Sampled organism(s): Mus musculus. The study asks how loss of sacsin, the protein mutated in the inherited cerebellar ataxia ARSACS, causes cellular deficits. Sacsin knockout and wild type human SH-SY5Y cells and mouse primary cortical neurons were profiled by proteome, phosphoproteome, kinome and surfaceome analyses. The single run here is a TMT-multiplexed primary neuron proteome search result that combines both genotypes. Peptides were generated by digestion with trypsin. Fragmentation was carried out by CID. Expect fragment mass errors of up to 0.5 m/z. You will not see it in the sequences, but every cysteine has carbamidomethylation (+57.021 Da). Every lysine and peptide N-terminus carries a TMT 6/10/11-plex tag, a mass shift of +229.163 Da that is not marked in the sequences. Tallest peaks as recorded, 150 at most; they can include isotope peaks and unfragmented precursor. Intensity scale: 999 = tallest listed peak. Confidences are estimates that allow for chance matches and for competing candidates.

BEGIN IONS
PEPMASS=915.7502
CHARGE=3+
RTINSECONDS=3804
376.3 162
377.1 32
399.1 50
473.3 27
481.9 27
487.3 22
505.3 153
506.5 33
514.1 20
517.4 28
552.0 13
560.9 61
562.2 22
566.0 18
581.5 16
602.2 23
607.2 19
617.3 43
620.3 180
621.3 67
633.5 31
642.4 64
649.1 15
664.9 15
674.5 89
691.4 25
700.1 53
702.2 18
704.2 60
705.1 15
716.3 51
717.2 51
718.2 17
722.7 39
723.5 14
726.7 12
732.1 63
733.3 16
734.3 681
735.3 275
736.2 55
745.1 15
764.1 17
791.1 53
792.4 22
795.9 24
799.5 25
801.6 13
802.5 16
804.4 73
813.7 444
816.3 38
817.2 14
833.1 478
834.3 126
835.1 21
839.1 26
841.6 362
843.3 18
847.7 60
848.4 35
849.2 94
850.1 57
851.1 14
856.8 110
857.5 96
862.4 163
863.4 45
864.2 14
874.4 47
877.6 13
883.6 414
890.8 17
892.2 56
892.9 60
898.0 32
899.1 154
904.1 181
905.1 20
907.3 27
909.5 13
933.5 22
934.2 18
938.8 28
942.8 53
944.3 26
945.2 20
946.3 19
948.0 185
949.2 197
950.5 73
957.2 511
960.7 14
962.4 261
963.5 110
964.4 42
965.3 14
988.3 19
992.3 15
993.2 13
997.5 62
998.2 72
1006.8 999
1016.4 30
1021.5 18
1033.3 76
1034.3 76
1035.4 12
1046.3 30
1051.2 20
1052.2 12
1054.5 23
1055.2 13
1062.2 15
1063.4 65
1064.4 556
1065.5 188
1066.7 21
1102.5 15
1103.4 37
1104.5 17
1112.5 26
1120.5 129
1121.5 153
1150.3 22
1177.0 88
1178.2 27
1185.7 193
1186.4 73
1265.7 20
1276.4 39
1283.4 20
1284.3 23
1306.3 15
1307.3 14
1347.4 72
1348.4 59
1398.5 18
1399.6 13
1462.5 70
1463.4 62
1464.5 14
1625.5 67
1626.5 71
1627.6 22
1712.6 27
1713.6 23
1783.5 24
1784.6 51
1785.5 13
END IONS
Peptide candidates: {"QDGSSSASDPDADYSAEVNDEK": "98%"}
Modifications: only the fixed ones
Share of listed intensity explained: 62%
Cleavages seen: 17 of 21
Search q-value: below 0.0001
Organism: Mus musculus
Neutral mass: 2744.229 Da
Ions assigned: y1 = 376.3, y2 = 505.3, y3 = 620.3, y4 = 734.3, y6 = 962.4, y8 = 1120.5, y13^2 = 841.6, y14^2 = 899.1, b2 = 473.3, b4 = 617.3, b5 = 704.2, b7 = 862.4, b8 = 949.2, b9 = 1064.4, b11 = 1276.4, b12 = 1347.4, b12^2 = 674.5, b13 = 1462.5, b14 = 1625.5, b14^2 = 813.7, b15 = 1712.6, b15^2 = 856.8, b17^2 = 957.2, b18^2 = 1006.8, b19^2 = 1063.4, y4-H2O = 716.3, y8-NH3 = 1103.4, b16-H2O^2 = 883.6, b17-H2O^2 = 948.0, b21^2 or y21-H2O^2 = 1185.7, y1 M+1 = 377.1, y3 M+1 = 621.3, b5 M+1 = 705.1, b7 M+1 = 863.4, y6 M+1 = 963.5, b9 M+1 = 1065.5, y8-NH3 M+1 = 1104.5, b12 M+1 = 1348.4, b13 M+1 = 1463.4, b14 M+1 = 1626.5, b15 M+1 = 1713.6